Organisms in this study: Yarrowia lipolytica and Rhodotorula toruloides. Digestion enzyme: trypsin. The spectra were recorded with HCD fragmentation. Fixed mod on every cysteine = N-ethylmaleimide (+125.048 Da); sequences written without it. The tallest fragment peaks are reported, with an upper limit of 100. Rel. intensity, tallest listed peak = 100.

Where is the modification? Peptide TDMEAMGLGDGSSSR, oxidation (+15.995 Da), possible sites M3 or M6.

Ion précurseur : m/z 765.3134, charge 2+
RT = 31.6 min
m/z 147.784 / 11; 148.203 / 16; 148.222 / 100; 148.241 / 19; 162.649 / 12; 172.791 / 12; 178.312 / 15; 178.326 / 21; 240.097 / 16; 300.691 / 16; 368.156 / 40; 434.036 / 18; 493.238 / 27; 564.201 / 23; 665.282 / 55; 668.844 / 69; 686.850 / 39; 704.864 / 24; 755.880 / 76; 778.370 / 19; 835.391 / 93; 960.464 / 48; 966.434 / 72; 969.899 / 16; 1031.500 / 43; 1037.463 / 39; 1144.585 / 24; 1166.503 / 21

Position of the modification: M3. Written out: TDM[+15.9949]EAMGLGDGSSSR. b5 at 564.201, y10 at 966.434 and y11 at 1037.463 can be explained by M3 but not by M6.

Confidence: 99%
Fragment matches: y5 = 493.238 | y7 = 665.282 | y8 = 778.370 | y9 = 835.391 | y10 = 966.434 | y11 = 1037.463 | y12 = 1166.503 | b5 = 564.201